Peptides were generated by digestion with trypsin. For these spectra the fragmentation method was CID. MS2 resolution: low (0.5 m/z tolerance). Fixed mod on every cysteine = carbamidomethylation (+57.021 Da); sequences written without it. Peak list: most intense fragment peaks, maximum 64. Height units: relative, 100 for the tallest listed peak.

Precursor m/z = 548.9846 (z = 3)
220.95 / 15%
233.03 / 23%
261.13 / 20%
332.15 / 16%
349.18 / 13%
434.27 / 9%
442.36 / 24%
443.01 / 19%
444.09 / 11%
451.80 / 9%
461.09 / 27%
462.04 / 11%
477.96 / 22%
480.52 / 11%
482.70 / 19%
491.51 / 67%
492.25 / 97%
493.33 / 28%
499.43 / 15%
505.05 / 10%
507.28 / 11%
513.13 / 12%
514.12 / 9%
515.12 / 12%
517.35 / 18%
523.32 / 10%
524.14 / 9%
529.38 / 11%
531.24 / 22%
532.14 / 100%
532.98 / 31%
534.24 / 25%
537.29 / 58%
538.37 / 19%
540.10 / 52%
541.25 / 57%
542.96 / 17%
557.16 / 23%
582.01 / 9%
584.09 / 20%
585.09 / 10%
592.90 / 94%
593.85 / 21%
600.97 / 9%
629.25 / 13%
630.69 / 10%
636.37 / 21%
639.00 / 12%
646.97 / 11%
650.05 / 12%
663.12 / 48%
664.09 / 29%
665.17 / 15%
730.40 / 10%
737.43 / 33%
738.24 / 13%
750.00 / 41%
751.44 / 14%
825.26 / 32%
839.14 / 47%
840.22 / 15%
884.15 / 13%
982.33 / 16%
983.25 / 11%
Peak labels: 532.14 [y5] | 492.25 [b9²⁺] | 592.90 [b11²⁺] | 663.12 [y6] | 750.00 [b14²⁺] | 532.98 [y5 M+1] | 461.09 [y4] | 442.36 [b8²⁺] | 557.16 [b10²⁺] | 531.24 [y10²⁺] | 636.37 [b12²⁺] | 261.13 [y2] | 542.96 [prec-H2O³⁺] | 332.15 [y6²⁺] | 982.33 [b9] | 349.18 [b6²⁺] | 515.12 [y5-NH3] | 983.25 [b9 M+1] | 462.04 [y4 M+1]
Best match: KTQLIIDAVMASINK (0.99)
Mods: none
Chemical formula: C72H129N19O22S
Mass error: +2.4 ppm
Explained intensity: 42%
Backbone bonds with an ion: 9 of 14
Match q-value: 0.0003
Precursor neutral mass: 1643.932 Da
Order not fixed by the main ion series: K1-I5, D7-A8